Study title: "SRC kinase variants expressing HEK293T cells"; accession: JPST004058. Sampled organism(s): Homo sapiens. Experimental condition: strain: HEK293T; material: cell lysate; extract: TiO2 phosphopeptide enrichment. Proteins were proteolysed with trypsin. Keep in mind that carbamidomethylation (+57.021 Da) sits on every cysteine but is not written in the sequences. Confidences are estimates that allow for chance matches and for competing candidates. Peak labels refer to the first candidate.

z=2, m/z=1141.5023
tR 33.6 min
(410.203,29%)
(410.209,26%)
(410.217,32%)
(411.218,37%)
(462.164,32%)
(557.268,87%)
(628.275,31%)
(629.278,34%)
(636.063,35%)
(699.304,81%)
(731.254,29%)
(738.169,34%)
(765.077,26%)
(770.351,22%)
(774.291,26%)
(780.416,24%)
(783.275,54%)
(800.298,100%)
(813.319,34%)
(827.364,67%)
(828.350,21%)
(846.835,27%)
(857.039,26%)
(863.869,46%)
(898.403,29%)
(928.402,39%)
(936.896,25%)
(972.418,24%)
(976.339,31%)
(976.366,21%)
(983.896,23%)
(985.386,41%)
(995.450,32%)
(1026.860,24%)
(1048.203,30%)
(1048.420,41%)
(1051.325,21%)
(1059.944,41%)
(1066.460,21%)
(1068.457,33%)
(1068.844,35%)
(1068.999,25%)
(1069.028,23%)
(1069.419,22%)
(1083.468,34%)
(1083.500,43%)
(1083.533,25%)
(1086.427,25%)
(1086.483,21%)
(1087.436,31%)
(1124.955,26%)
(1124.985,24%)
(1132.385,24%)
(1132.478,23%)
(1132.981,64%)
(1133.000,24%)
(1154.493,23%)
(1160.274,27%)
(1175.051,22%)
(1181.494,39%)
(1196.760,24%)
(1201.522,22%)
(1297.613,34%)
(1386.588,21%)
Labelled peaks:
410.20,b4
557.27,b5
628.28,y5
699.30,y6
783.28,b6-NH3
800.30,b6
827.36,y7
898.40,y8
936.90,y16(2+)
972.42,y17(2+)
985.39,b8
1059.94,b19-NH3(2+)
1066.46,y10-NH3
1068.46,b19(2+)
1069.42,b9-NH3
1083.47,y10
1086.43,b9
1087.44,b9 isotope
1132.48,precursor-H2O(2+)
1132.98,precursor-NH3(2+)
1181.49,b10-H2O
1297.61,y12
First choice: [-17.0265]-QQVAFY[+79.9663]GQTLGQAQAHSQEQ
Confidence in the match: very strong
Modifications: cyclisation to pyroglutamate on the N-terminus and phosphorylation on Y6
Chemical formula: C95H141N28O36P
Monoisotopic mass: 2280.9801 Da
Mass error: +4.4 ppm
Explained intensity: 44%
Protein: Far upstream element-binding protein 3 (FUBP3, Q96I24)
Protein positions: 553-572
Taxon: Homo sapiens
Precursor neutral mass: 2280.990 Da